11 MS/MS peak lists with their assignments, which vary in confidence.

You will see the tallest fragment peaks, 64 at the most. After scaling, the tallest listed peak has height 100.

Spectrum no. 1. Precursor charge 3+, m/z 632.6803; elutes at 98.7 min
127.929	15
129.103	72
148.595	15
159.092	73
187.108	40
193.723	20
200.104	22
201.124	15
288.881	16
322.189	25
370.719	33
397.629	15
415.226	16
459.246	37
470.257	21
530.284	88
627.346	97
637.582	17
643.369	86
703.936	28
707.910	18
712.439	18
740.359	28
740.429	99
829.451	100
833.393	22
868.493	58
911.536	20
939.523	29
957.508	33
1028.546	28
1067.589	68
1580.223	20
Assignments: y(2) +RF at 322.189 | y(3) +H at 459.246 | y(4) +A at 530.284 | y(5) +L at 643.369 | y(6) +W at 829.451 | y(6) 2+ at 415.226 | y(7) +Q at 957.508 | y(8) +A at 1028.546 | b(5) at 627.346 | b(6) +L at 740.429 | b(6) 2+ at 370.719 | b(7) +Q at 868.493 | b(8) +A at 939.523 | b(9) +Q at 1067.589 | a(6) at 712.439 | a(8) at 911.536 | int QA at 200.104 | Imm-W at 159.092
Proposed sequence: DRLELLQAQWLAHRF
Assignment confidence: 0.99
Monoisotopic mass: 1895.0166 Da | Intensity explained: 72% | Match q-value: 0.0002 | Order not shown by the fragments: D1-L5, R14-F15

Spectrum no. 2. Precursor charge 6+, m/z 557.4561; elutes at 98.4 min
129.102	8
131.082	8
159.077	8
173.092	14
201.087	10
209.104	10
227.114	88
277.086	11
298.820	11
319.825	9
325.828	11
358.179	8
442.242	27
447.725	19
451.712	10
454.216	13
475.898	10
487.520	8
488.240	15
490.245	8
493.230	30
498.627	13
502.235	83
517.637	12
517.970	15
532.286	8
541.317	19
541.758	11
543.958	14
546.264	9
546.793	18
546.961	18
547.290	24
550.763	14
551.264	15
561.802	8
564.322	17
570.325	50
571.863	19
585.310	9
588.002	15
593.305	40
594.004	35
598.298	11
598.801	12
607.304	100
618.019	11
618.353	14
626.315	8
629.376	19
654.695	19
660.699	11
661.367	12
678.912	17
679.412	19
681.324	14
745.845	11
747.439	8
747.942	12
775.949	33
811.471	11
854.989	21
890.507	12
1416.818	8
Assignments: y(2) +HA at 227.114 | y(10) 2+ at 571.863 | y(11) 2+ +D at 629.376 | y(12) 2+ +V at 678.912 | y(13) 2+ +H at 747.439 | y(13) 3+ at 498.627 | y(14) 2+ +G at 775.949 | y(14) 3+ at 517.637 | y(15) 2+ +A at 811.471 | y(15) 3+ at 541.317 | y(16) 2+ +S at 854.989 | y(17) 2+ +A at 890.507 | y(17) 3+ at 594.004 | y(19) 3+ +EA at 660.699 | b(4) at 442.242 | b(8) 2+ at 451.712 | b(9) 2+ +T at 502.235 | b(10) 2+ +P at 550.763 | b(11) 2+ +L at 607.304 | b(12) 3+ +M[Oxidation] at 454.216 | y(2)-H2O at 209.104 | b(9)-H2O 2+ at 493.230 | b(10)-H2O 2+ at 541.758 | b(11)-H2O 2+ at 598.298 | prec-CH4SO 6+ at 546.793 | int AS-CO at 131.082 | int AS at 159.077 | int EA-CO at 173.092 | int EA at 201.087 | int M[Oxidation]E at 277.086 | int PLM[Oxidation] at 358.179 | y(14) 3+ isotope at 517.970 | prec-CH4SO 6+ isotope at 546.961 | b(10) 2+ isotope at 551.264 | b(11)-H2O 2+ isotope at 598.801 | y(12) 2+ isotope at 679.412 | y(13) 2+ isotope at 747.942
Proposed sequence: DRGIKGDC[Carbamidomethyl]TPLM[Oxidation]EAASAGHVDIVRLLIAHHA
Assignment confidence: 0.99
Monoisotopic mass: 3338.6976 Da | Intensity explained: 67% | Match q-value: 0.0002 | Order not shown by the fragments: D1-I4, K5-C8, E13-A14, I22-H29, H30-A31

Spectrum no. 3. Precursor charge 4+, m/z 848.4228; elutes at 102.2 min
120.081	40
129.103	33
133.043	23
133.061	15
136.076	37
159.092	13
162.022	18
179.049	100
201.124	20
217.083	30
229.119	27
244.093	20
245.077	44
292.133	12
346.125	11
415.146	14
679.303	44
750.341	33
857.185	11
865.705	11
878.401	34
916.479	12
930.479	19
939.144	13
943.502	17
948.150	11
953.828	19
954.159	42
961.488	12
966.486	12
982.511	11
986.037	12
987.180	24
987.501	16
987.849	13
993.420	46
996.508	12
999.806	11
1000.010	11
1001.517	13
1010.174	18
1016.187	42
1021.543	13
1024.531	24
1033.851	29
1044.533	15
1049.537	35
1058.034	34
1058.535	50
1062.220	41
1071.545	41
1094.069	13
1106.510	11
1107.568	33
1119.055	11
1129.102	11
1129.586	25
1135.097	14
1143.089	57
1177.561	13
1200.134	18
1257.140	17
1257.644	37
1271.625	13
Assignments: y(1) +C[Carbamidomethyl] at 179.049 | y(2) +L at 292.133 | y(5) +C[Carbamidomethyl]RA at 679.303 | y(6) +A at 750.341 | y(7) +Q at 878.401 | y(8) +D at 993.420 | y(9) +I at 1106.510 | y(18) 2+ at 996.508 | y(27) 3+ at 953.828 | y(30) 3+ +TSV at 1049.537 | b(2) +DE at 245.077 | b(3) +T at 346.125 | b(13) at 1271.625 | b(21) 2+ at 1058.034 | b(22) 2+ +V at 1107.568 | b(23) 2+ +A at 1143.089 | b(25) 2+ +ID at 1257.140 | b(29) 3+ at 1010.174 | b(30) 3+ +A at 1033.851 | b(31) 3+ +L at 1071.545 | y(18)-H2O 2+ at 987.501 | b(4)-H2O at 415.146 | a(2) at 217.083 | int ID-CO at 201.124 | int ID at 229.119 | int DQ at 244.093 | Imm-F at 120.081 | Imm-C(cam) at 133.043 | y(27) 3+ isotope at 954.159 | b(21) 2+ isotope at 1058.535 | b(25) 2+ isotope at 1257.644
Proposed sequence: DETSVAGRAGLVDQAQFARAAVAIDQAC[Carbamidomethyl]RALC[Carbamidomethyl]
Assignment confidence: 0.90
Monoisotopic mass: 3389.6569 Da | Intensity explained: 63% | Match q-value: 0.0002 | Order not shown by the fragments: D1-E2, S4-V5, A6-D13, A15-A21, C28-R29

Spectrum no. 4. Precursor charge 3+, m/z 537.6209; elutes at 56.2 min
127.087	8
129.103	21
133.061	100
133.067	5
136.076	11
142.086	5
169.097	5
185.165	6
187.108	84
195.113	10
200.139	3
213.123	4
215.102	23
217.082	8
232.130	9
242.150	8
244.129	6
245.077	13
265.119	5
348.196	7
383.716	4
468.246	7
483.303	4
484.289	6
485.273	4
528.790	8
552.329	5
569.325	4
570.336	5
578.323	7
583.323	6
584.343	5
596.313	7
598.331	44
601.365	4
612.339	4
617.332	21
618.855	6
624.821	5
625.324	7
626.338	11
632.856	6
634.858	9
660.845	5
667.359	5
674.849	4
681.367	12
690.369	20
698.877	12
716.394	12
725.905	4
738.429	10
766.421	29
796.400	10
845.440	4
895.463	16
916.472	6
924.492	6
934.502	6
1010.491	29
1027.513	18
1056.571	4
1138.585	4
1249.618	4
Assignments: y(1) +N at 133.061 | y(2) +V at 232.130 | y(5) +KLQ at 601.365 | y(6) +D at 716.394 | y(7) +E at 845.440 | y(8) +A at 916.472 | y(13) 2+ at 698.877 | b(2) +DV at 215.102 | b(4) +LR at 484.289 | b(6) +GG at 598.331 | b(7) 2+ +P at 348.196 | b(8) +A at 766.421 | b(8) 2+ at 383.716 | b(9) +E at 895.463 | b(10) +D at 1010.491 | b(11) +K at 1138.585 | b(12) 2+ +L at 626.338 | b(13) 2+ +Q at 690.369 | y(5)-NH3 at 584.343 | b(12)-H2O 2+ at 617.332 | b(13)-H2O 2+ at 681.367 | a(2) at 187.108 | a(6) at 570.336 | a(8) at 738.429 | int PA at 169.097 | int ED-CO at 217.082 | int LQ at 242.150 | int DK at 244.129 | int ED at 245.077 | int DKLQ at 485.273
Proposed sequence: DVLRGGPAEDKLQVN
Assignment confidence: 0.99
Monoisotopic mass: 1609.8424 Da | Intensity explained: 69% | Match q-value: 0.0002 | Order not shown by the fragments: D1-V2, L3-R4

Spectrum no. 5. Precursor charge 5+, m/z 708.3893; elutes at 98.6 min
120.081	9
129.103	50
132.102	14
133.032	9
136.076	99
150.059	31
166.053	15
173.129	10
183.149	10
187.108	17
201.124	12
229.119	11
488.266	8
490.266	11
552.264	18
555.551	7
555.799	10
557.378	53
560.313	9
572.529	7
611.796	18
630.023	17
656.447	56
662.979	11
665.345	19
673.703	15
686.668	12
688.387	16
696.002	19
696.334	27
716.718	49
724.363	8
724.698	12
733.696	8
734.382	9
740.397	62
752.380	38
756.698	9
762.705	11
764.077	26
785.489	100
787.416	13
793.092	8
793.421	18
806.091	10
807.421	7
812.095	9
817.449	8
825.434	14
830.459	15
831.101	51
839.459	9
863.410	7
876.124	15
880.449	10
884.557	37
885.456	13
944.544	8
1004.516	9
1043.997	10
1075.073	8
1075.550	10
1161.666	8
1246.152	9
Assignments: y(1) +L at 132.102 | y(5) at 557.378 | y(6) +V at 656.447 | y(7) +E at 785.489 | y(8) +V at 884.557 | y(11) +GGY at 1161.666 | b(15) 2+ at 839.459 | b(17) 3+ +PL at 630.023 | b(18) 3+ +M at 673.703 | b(19) 3+ +E at 716.718 | b(20) 3+ +A at 740.397 | b(21) 3+ +A at 764.077 | b(22) 3+ +S at 793.092 | b(23) 3+ +G at 812.095 | b(24) 2+ +G at 1246.152 | b(24) 3+ at 831.101 | b(25) 3+ +Y at 885.456 | b(15)-H2O 2+ at 830.459 | int VE-CO at 201.124 | int VE at 229.119 | Imm-Y at 136.076 | b(22) 3+ isotope at 793.421
Proposed sequence: DRKANVEHRAKTGLTPLMEAASGGYVEVGRVLL
Assignment confidence: 0.90
Monoisotopic mass: 3536.8886 Da | Intensity explained: 55% | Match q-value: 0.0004 | Order not shown by the fragments: D1-T15, P16-L17, G29-L32

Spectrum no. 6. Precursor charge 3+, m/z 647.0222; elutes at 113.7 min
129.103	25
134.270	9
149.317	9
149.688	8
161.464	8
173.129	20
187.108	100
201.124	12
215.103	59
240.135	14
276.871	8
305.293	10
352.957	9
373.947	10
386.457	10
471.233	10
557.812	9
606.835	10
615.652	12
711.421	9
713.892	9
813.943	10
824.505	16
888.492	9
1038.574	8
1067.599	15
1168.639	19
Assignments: y(5) at 711.421 | y(6) +L at 824.505 | y(8) +NE at 1067.599 | y(9) +T at 1168.639 | b(2) +DV at 215.103 | b(14)-H2O 2+ at 813.943 | a(2) at 187.108 | int SI-CO at 173.129 | int SI at 201.124
Proposed sequence: DVVSIEKTNELFRLIY
Assignment confidence: 0.90
Monoisotopic mass: 1938.0462 Da | Intensity explained: 58% | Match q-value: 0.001 | Order not shown by the fragments: D1-V2, V3-K7, N9-E10, F12-Y16

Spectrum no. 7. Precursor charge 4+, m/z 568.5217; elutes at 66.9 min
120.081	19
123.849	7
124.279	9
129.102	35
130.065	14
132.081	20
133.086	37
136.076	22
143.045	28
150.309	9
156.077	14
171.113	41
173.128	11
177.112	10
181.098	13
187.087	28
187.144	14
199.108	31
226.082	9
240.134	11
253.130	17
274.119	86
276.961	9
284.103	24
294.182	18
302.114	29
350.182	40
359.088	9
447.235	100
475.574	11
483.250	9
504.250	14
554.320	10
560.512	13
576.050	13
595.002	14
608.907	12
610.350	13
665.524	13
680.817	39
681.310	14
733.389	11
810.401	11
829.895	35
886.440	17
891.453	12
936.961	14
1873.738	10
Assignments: y(1) +H at 156.077 | y(2) +P at 253.130 | y(3) +P at 350.182 | y(4) +P at 447.235 | y(13) 2+ at 680.817 | y(17) 2+ at 829.895 | y(18) 2+ +L at 886.440 | y(19) 2+ +T at 936.961 | b(2) +DW at 302.114 | b(2)-H2O at 284.103 | a(2) at 274.119 | int LG at 171.113 | int PT-H2O at 181.098 | int PT at 199.108
Proposed sequence: DWPTLGAAVSGGARC[Carbamidomethyl]HSTPPPH
Assignment confidence: 0.90
Monoisotopic mass: 2270.0651 Da | Intensity explained: 50% | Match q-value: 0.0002 | Order not shown by the fragments: D1-W2, G6-V9, S10-T18

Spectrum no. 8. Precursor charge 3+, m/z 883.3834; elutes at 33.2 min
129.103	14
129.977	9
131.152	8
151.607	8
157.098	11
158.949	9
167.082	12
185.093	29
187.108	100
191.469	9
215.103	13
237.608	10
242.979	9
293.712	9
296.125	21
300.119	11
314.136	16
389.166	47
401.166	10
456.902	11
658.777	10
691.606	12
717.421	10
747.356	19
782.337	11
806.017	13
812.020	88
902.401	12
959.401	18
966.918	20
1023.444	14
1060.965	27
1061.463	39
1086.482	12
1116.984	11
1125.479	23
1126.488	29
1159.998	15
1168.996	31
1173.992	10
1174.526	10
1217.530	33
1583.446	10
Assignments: y(4) at 389.166 | y(7) +TEK at 747.356 | y(10) +SHD at 1086.482 | y(12) 2+ +TE at 658.777 | y(16) 2+ at 902.401 | y(17) 2+ +E at 966.918 | y(19) 2+ +ST at 1060.965 | y(20) 2+ +E at 1125.479 | y(21) 2+ +S at 1168.996 | y(22) 2+ +P at 1217.530 | y(22) 3+ at 812.020 | b(2) +DV at 215.103 | y(20)-NH3 2+ at 1116.984 | y(21)-H2O 2+ at 1159.998 | a(2) at 187.108 | int PS-CO at 157.098 | int PS-H2O at 167.082 | int PS at 185.093 | int PSE-H2O at 296.125 | int PSD at 300.119 | int PSE at 314.136 | int PSES at 401.166 | y(19) 2+ isotope at 1061.463
Proposed sequence: DVPSESTETEEKTESHDTEKPSDA
Assignment confidence: 0.90
Monoisotopic mass: 2647.1257 Da | Intensity explained: 72% | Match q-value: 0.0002 | Order not shown by the fragments: D1-V2, S6-T7, T9-K12, T13-E14, S15-D17, T18-K20, P21-A24

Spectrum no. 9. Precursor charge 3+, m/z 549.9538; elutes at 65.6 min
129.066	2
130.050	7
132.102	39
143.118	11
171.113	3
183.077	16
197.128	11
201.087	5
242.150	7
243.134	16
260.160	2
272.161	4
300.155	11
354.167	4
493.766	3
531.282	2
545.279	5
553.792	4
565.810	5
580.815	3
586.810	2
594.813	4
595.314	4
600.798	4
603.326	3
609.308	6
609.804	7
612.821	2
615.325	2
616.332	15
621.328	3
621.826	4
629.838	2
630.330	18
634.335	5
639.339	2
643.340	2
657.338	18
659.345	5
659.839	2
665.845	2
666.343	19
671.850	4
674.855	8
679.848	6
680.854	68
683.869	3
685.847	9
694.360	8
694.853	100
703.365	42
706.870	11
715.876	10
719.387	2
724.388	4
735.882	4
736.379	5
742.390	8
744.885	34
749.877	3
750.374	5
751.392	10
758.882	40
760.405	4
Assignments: y(1) +L at 132.102 | y(2) +Q at 260.160 | y(11) 2+ at 674.855 | y(12) 2+ +V at 724.388 | b(1) +[Acetyl]-S at 130.050 | b(2) +A at 201.087 | b(3) +V at 300.155 | b(8) 2+ at 493.766 | b(10) 2+ +VS at 586.810 | b(11) 2+ +S at 630.330 | b(12) 2+ +E at 694.853 | b(13) 2+ +Q at 758.882 | y(2)-H2O at 242.150 | y(2)-NH3 at 243.134 | y(10)-H2O 2+ at 609.308 | y(10)-NH3 2+ at 609.804 | y(11)-H2O 2+ at 665.845 | y(11)-NH3 2+ at 666.343 | y(12)-NH3 2+ at 715.876 | y(13)-NH3 2+ at 751.392 | b(2)-H2O at 183.077 | b(11)-H2O 2+ at 621.328 | b(12)-H2O 2+ at 685.847 | b(13)-H2O 2+ at 749.877 | b(13)-NH3 2+ at 750.374 | a(3) at 272.161 | int AV-CO at 143.118 | int AV at 171.113 | b(11)-H2O 2+ isotope at 621.826
Proposed sequence: [Acetyl]-SAVITRC[Carbamidomethyl]RVSSEQL
Assignment confidence: 0.99
Monoisotopic mass: 1646.8410 Da | Intensity explained: 55% | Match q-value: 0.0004 | Order not shown by the fragments: I4-R8, V9-S10

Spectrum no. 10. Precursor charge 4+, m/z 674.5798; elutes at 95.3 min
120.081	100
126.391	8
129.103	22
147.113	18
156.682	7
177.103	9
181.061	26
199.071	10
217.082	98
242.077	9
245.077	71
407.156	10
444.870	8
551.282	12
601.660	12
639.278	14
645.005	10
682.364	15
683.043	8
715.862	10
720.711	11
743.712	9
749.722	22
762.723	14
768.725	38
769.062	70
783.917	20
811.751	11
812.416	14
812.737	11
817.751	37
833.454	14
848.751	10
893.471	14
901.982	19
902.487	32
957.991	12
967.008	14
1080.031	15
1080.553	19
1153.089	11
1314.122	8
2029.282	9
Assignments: y(1) +K at 147.113 | y(4) +EFQ at 551.282 | y(12) 2+ at 783.917 | y(13) 2+ +V at 833.454 | y(14) 2+ +H at 901.982 | y(14) 3+ at 601.660 | y(16) 3+ +LE at 682.364 | y(17) 2+ +D at 1080.553 | y(17) 3+ at 720.711 | y(18) 3+ +S at 749.722 | y(19) 3+ +G at 768.725 | y(20) 3+ +F at 817.751 | b(2) +DE at 245.077 | y(1)-H2O at 129.103 | y(14)-NH3 2+ at 893.471 | y(15)-NH3 2+ at 957.991 | a(2) at 217.082 | int FGSD at 407.156 | Imm-F at 120.081 | y(19) 3+ isotope at 769.062 | y(14) 2+ isotope at 902.487
Proposed sequence: DEFGSDLEHVEVLQRKFDEFQK
Assignment confidence: 0.90
Monoisotopic mass: 2694.2926 Da | Intensity explained: 73% | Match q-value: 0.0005 | Order not shown by the fragments: D1-E2, L7-E8, E11-D18, E19-Q21

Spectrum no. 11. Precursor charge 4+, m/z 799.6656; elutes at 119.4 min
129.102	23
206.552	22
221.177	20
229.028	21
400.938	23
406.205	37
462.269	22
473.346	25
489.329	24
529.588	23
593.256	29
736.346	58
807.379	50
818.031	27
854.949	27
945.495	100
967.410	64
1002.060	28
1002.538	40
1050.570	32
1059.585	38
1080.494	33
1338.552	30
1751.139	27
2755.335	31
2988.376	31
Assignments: y(4) at 406.205 | y(7) +GC[Carbamidomethyl]L at 736.346 | y(8) +A at 807.379 | y(9) +C[Carbamidomethyl] at 967.410 | y(10) +I at 1080.494 | b(16) 2+ at 945.495
Proposed sequence: DKTNQKEFKFPVELANILIC[Carbamidomethyl]AGC[Carbamidomethyl]LGSRS
Assignment confidence: 0.60

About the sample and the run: Sample origin: Trichoplusia ni. Recorded for this sample: strain: High Five cells; material: purified recombinant human UBR4/KCMF1/CALM1 complex with copurified insect proteins; extract: HisTrap affinity and size-exclusion purification. The digestion used Asp-N. Instrument: Orbitrap Exploris 480; fragmentation: HCD.